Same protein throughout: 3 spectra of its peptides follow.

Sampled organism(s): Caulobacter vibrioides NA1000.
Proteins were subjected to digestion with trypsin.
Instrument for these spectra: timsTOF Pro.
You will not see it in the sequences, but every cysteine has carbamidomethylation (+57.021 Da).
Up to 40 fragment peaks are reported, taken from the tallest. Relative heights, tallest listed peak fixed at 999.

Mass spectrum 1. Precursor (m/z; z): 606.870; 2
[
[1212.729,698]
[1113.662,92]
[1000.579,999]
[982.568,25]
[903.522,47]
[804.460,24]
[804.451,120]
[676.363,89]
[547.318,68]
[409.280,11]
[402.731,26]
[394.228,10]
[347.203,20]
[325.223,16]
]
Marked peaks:
347.203 y(3)+ +ATR
547.318 y(5)+ +SI
676.363 y(6)+ +E
804.460 y(7)+ +K
402.731 y(7)++
903.522 y(8)+ +V
1000.579 y(9)+ +P
1113.662 y(10)+ +L
409.280 b(4)+
982.568 y(9)-H2O+
1212.729 prec+
325.223 internal-PVK
Candidate: VLPVKESIATR (99%)

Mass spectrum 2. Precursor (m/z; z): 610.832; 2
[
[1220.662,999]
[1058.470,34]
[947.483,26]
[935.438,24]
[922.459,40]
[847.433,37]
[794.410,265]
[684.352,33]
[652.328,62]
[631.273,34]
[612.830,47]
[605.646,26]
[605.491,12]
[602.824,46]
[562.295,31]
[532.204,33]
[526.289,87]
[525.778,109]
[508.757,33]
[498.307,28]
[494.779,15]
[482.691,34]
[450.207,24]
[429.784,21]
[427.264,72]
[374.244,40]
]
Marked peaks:
374.244 y(3)+ +VQK
652.328 y(5)+ +YD
794.410 y(7)+ +AA
922.459 y(8)+ +Q
525.778 y(9)++ +K
427.264 b(4)+
498.307 b(5)+ +A
847.433 b(8)+ +AYD
1220.662 prec+
Candidate: AVKQAAYDVQK (99%)

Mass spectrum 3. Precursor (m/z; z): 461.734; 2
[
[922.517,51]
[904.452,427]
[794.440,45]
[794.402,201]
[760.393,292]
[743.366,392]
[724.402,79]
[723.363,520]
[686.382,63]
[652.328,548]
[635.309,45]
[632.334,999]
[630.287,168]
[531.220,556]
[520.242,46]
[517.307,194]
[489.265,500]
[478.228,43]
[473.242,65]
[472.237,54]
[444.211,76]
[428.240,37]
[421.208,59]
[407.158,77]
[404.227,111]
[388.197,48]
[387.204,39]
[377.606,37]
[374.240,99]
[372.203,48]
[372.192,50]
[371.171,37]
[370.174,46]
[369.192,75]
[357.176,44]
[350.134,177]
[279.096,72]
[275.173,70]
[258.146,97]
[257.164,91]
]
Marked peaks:
275.173 y(2)+ +QK
374.240 y(3)+ +V
489.265 y(4)+ +D
652.328 y(5)+ +Y
723.363 y(6)+ +A
794.402 y(7)+ +A
258.146 y(2)-NH3+
472.237 y(4)-NH3+
635.309 y(5)-NH3+
531.220 b(5)-H2O+
630.287 b(6)-H2O+
279.096 internal-YD
350.134 internal-AYD
Candidate: QAAYDVQK (99%)
Probable second peptide in the scan: YQDIQTR (2+), giving y(3)+ 404.227, b(3)+ 407.158, y(4)+ 517.307, b(4)+ 520.242, y(5)+ 632.334, y(6)+ 760.393

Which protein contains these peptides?
Uncharacterized protein (CCNA_00519, A0A0H3C615).

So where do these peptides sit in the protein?
AVKQAAYDVQK (170-180), QAAYDVQK (173-180), VLPVKESIATR (328-338).

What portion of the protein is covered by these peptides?
22 of 358 residues covered (6%).